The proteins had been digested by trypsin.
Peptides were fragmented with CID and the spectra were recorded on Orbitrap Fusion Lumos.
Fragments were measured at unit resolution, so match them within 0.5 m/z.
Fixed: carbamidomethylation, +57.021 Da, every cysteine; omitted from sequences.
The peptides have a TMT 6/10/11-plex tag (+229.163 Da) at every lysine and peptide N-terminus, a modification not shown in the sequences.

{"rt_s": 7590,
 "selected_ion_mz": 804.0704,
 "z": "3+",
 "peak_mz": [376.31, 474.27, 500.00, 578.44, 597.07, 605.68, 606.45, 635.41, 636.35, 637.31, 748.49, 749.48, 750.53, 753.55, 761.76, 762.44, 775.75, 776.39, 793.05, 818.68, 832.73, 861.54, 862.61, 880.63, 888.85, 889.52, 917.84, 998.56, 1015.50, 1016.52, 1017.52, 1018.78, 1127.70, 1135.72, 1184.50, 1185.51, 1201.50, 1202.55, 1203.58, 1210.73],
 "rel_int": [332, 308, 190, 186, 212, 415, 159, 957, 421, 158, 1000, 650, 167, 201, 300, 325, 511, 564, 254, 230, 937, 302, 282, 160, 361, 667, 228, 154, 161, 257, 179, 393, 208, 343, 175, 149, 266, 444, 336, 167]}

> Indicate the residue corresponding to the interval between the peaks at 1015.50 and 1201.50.
Between the peaks lies a gap of 186.00, matching tryptophan (W), for which the residue mass is 186.08.

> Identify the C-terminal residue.
K, that is, lysine.

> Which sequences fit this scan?
MTCEYTWPNHLLGSDK - firm

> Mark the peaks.
m/z 376.31: y1 +K
m/z 578.44: y3 +SD
m/z 635.41: y4 +G
m/z 748.49: y5 +L
m/z 861.54: y6 +L
m/z 998.56: y7 +H
m/z 605.68: y9 2+ +PN
m/z 1015.50: b6
m/z 1201.50: b7 +W
m/z 775.75: b10 2+ +PNH
m/z 888.85: b12 2+ +LL
m/z 1016.52: y15-H2O 2+
m/z 1184.50: b7-NH3
m/z 500.00: y7 2+ or y11 3+
m/z 597.07: y13 3+ or y9-NH3 2+
m/z 636.35: y4 M+1
m/z 1185.51: b7-NH3 M+1

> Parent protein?
Unconventional myosin-Ig (MYO1G, B0I1T2), residues 653 to 668.